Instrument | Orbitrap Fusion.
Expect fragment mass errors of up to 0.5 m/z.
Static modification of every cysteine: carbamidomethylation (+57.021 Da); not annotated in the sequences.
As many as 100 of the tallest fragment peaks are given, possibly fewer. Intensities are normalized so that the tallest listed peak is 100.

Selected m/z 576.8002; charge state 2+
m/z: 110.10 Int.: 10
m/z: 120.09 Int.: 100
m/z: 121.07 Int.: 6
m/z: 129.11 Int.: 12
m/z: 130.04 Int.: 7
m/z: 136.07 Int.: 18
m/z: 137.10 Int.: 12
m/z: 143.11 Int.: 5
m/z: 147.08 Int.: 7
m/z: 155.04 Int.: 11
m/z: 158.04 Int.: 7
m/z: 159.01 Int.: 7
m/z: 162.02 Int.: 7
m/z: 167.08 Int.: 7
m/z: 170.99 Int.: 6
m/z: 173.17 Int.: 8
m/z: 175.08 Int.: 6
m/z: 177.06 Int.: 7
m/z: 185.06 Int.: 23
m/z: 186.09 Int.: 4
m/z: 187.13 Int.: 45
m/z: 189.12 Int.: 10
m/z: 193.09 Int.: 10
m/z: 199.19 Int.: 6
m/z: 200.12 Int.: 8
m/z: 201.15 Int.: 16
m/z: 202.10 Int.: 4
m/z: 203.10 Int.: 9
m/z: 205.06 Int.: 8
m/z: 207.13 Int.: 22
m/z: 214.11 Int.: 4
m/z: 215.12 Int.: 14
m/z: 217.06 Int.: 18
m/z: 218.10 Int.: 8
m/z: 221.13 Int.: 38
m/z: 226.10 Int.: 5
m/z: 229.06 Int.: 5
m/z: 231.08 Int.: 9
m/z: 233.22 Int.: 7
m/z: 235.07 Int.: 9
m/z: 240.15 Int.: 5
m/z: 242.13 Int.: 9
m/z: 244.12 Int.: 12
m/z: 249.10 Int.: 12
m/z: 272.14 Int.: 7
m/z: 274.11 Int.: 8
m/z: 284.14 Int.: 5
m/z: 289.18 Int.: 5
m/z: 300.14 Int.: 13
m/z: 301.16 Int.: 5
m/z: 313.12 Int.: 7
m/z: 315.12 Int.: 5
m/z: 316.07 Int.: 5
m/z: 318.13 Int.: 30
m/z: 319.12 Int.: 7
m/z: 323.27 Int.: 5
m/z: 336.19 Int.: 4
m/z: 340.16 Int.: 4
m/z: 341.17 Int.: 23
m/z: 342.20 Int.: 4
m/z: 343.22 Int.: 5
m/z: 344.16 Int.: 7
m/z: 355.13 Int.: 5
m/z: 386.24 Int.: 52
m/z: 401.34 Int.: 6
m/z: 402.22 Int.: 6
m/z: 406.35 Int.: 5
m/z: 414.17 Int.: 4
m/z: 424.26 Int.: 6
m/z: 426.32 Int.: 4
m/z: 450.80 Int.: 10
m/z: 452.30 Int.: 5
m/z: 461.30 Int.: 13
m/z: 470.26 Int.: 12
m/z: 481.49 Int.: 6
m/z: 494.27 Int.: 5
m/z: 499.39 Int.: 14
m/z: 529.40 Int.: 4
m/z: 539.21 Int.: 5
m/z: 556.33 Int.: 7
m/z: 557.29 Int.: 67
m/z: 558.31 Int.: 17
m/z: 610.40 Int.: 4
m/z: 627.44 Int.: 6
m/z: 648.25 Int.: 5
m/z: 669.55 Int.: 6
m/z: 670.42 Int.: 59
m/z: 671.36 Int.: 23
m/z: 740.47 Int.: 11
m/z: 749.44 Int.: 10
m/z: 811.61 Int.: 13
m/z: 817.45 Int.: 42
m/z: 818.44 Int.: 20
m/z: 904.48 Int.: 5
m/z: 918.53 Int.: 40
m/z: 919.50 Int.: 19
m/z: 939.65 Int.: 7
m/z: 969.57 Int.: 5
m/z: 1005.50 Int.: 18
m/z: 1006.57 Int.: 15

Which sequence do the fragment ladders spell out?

Precursor record: m/z 576.8002 | charge 2+ | neutral mass 1151.586 Da.

The y series goes from the C-terminus, and its starting value is water plus a proton (19.018):
y? 185.06: +166.04 = a stretch that the mass alone does not identify
y? 284.14: +99.08 = V
y? 341.17: +57.03 = G
y? 470.26: +129.09 = E
y? 557.29: +87.03 = S
y? 670.42: +113.13 = L/I
y? 817.45: +147.03 = F
y? 918.53: +101.08 = T
y? 1005.50: +86.97 = S
Whole peptide (MH+) minus the last y ion: 147.09 = F

The b-ion series, read from the N-terminus, with a start of 1.007 (one proton):
b2 235.07: +234.06 = possibly A + Y, or F + S, or H + P, or M(+15.99) + S
b3 336.19: +101.12 = T

These singly charged ions give only part of the sequence: FSTFLSEGV<166.04>. L stands for leucine or isoleucine, which have the same mass.

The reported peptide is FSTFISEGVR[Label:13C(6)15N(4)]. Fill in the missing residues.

166.04: R[Label:13C(6)15N(4)], 166.109 by calculation
The whole peptide comes to 1151.585 Da, against 1151.586 measured.

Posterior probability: 99%
Identified fragments:
557.29	y5
670.42	y6
817.45	y7
918.53	y8
318.13	b3-H2O
341.17	y3
185.06	y1
671.36	y6 isotope
207.13	a2
818.44	y7 isotope
919.50	y8 isotope
1005.50	y9
217.06	b2-H2O
558.31	y5 isotope
1006.57	y9 isotope
470.26	y4
235.07	b2
167.08	y1-H2O
452.30	y4-H2O
284.14	y2
539.21	y5-H2O
323.27	y3-H2O
336.19	b3